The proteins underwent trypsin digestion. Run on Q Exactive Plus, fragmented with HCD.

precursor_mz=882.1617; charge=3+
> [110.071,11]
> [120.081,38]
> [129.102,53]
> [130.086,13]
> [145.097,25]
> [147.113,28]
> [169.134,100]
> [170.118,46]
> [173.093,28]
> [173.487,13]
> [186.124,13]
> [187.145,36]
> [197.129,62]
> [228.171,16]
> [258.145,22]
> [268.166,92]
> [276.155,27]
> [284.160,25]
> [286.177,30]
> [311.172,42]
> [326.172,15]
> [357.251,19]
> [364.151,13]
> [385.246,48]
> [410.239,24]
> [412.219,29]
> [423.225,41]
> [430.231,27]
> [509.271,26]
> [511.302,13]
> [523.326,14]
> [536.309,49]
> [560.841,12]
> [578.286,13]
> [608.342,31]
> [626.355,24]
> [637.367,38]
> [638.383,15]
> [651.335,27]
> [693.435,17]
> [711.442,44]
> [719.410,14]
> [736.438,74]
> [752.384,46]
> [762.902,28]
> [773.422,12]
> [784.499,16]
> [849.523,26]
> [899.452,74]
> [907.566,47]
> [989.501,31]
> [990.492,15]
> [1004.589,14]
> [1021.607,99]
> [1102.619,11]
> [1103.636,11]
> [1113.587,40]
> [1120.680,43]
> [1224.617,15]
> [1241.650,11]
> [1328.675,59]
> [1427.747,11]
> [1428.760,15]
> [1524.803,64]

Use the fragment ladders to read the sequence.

Since the precursor at m/z 882.1617 has charge 3+, its neutral mass is 2643.463 Da.

y fragments, read from the C-terminus, starting with one water and one proton (19.018):
y1 147.113: +128.095 = K
y2 276.155: +129.042 = E
y3 423.225: +147.070 = F
y4 536.309: +113.084 = L/I
y5 651.335: +115.026 = D
y6 752.384: +101.049 = T
y7 899.452: +147.068 = F
y ion 1113.587: +214.135 = possibly L/I + T
y ion 1241.650: +128.063 = Q
y ion 1328.675: +87.025 = S
y ion 1427.747: +99.072 = V
y ion 1524.803: +97.056 = P
Going from the last y ion to the whole peptide (MH+): 1119.67 = a gap, left open

b ions in order from the N-terminus, measured from a proton (1.007):
b2 173.093: +172.086 = possibly A + T
b3 286.177: +113.084 = L/I
b4 385.246: +99.069 = V
b ion 711.442: +326.196 = a gap, left open
b ion 907.566: +196.124 = possibly P + V
b ion 1021.607: +114.041 = N
b ion 1120.680: +99.073 = V

Reading, N- to C-terminus: (172.086 Da)LV(326.196 Da)(196.124 Da)NVPVSQ(214.135 Da)FTDLFEK (unresolved stretches are given as masses). Leu and Ile weigh the same, so both are written L.

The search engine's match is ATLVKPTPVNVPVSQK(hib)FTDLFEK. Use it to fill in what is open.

AT weighs 172.085, for the gap of 172.086.
KPT weighs 326.195, for the gap of 326.196.
PV weighs 196.121, for the gap of 196.124.
K(hib) weighs 214.132, for the gap of 214.135.
Whole peptide: calculated 2643.452 Da, measured 2643.463.

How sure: strong
Peaks accounted for: {"120.081": "immonium F", "129.102": "y1-H2O", "130.086": "y1-NH3", "145.097": "a2", "147.113": "y1", "169.134": "int. PV-CO", "173.093": "b2", "197.129": "int. PV", "228.171": "int. VK", "258.145": "y2-H2O", "268.166": "b3-H2O", "276.155": "y2", "284.160": "int. PVS", "286.177": "b3", "311.172": "int. PVN", "326.172": "y5++", "357.251": "a4", "364.151": "int. FTD", "385.246": "b4", "410.239": "int. PVNV", "412.219": "int. TPVN", "423.225": "y3", "430.231": "int. SQK(hib)", "509.271": "int. PTPVN", "511.302": "b10++", "536.309": "y4", "560.841": "b11++", "578.286": "int. K(hib)FTD", "608.342": "int. PTPVNV", "626.355": "int. PVSQK(hib)", "651.335": "y5", "693.435": "b7-H2O", "711.442": "b7", "752.384": "y6", "762.902": "y12++", "773.422": "int. PVSQK(hib)F", "899.452": "y7", "907.566": "b9", "1004.589": "b10-NH3", "1021.607": "b10", "1102.619": "b20-H2O++", "1113.587": "y8", "1120.680": "b11", "1224.617": "y9-NH3", "1241.650": "y9", "1328.675": "y10", "1427.747": "y11", "1428.760": "y11 M+1", "1524.803": "y12"}